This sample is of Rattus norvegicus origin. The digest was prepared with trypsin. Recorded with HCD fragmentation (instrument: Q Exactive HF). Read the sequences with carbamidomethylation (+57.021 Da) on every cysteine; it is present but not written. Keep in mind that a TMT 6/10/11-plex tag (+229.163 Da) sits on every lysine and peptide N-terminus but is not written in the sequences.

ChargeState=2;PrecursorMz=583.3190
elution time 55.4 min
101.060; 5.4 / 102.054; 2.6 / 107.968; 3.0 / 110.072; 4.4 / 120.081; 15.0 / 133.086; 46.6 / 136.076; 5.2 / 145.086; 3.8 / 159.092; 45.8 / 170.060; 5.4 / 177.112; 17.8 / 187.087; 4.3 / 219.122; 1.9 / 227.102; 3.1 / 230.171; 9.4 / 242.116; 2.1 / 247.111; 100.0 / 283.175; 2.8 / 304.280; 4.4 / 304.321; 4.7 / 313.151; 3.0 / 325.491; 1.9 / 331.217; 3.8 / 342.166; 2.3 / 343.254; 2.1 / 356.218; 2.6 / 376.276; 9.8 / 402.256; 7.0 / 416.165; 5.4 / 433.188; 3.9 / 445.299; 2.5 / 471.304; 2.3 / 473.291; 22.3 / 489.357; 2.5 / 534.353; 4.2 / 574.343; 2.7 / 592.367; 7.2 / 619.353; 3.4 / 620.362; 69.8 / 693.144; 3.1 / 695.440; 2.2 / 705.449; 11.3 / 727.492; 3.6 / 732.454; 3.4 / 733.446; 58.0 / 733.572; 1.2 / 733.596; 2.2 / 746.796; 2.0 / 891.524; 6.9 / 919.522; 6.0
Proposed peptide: TAAFIWPM
ID confidence: 0.98
Chemical formula: C54[13C]4H85N10[15N]O12S
Error: +2.6 ppm
Share of listed intensity explained: 68%
Source protein: ATP-dependent RNA helicase DDX42 (Ddx42, A0A8I5ZLP6)
Protein positions: 358-365
Protein's organism: Rattus norvegicus
Residues whose order the peaks leave open: P7-M8
What each peak is: {"120.08": "Imm-F", "159.09": "Imm-W", "230.17": "tag ion", "247.11": "y2", "331.22": "b1", "402.26": "b2", "433.19": "y3", "445.30": "a3", "473.29": "b3", "592.37": "a4", "620.36": "b4", "705.45": "a5", "733.45": "b5", "891.52": "a6", "919.52": "b6"}